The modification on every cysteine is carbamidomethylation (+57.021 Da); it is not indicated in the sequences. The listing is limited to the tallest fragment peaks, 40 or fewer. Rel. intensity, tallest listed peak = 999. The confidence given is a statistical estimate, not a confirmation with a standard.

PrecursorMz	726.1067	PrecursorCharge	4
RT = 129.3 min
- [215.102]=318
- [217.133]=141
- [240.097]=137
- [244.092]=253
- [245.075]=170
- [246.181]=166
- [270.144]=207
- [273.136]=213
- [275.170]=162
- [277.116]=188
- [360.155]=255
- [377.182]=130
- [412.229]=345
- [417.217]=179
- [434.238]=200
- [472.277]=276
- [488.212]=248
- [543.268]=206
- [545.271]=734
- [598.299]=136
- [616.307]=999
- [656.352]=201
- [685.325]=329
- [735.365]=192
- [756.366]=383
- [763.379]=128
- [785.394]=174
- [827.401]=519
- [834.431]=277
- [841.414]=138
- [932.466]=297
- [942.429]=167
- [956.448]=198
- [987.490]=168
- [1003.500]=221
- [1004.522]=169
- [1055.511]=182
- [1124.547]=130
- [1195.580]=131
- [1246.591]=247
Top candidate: VDEFVTHNLPFDQINEAFELMHAGK - very likely
Modifications: none
Elemental formula: C131H193N33O40S
Calculated monoisotopic mass: 2900.3803 Da
Precursor error: +6.0 ppm
Share of listed intensity explained: 32%
Protein: S-(hydroxymethyl)glutathione dehydrogenase (ADH5, A0ABI7ZZ88)
Residues whose order the peaks leave open: V1-D2, E3-N8, P10-I14, N15-E16, A23-K25
Peak labels:
- [215.102]=318 [b2]
- [217.133]=141 [?]
- [240.097]=137 [?]
- [244.092]=253 [?]
- [245.075]=170 [?]
- [246.181]=166 [?]
- [270.144]=207 [?]
- [273.136]=213 [?]
- [275.170]=162 [y3]
- [277.116]=188 [?]
- [360.155]=255 [int. PFD]
- [377.182]=130 [?]
- [412.229]=345 [y4]
- [417.217]=179 [?]
- [434.238]=200 [?]
- [472.277]=276 [?]
- [488.212]=248 [int. PFDQ]
- [543.268]=206 [y5]
- [545.271]=734 [?]
- [598.299]=136 [?]
- [616.307]=999 [?]
- [656.352]=201 [y6]
- [685.325]=329 [?]
- [735.365]=192 [y13-H2O++]
- [756.366]=383 [?]
- [763.379]=128 [?]
- [785.394]=174 [y7]
- [827.401]=519 [?]
- [834.431]=277 [?]
- [841.414]=138 [?]
- [932.466]=297 [y8]
- [942.429]=167 [b8]
- [956.448]=198 [?]
- [987.490]=168 [?]
- [1003.500]=221 [y9]
- [1004.522]=169 [?]
- [1055.511]=182 [b9]
- [1124.547]=130 [?]
- [1195.580]=131 [?]
- [1246.591]=247 [y11]
Probable second peptide in the scan: AGYTDKVVIGMDVAASEFFR (3+), giving y4 598.299, y5 685.325, y6 756.366, y7 827.401, b8 834.431

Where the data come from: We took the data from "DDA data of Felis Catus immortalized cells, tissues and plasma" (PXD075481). Species: Felis catus. Tissue homogenized in 8 M urea, reduced (TCEP), alkylated (iodoacetamide), trypsin digested, C18 cleaned; nanoLC DDA on Q Exactive HF, mostly 4 h gradients, three replicate runs per tissue. The sample: material: brain tissue; health: healthy. Proteolysis was carried out with trypsin. Acquisition details: instrument Q Exactive HF, fragmentation HCD.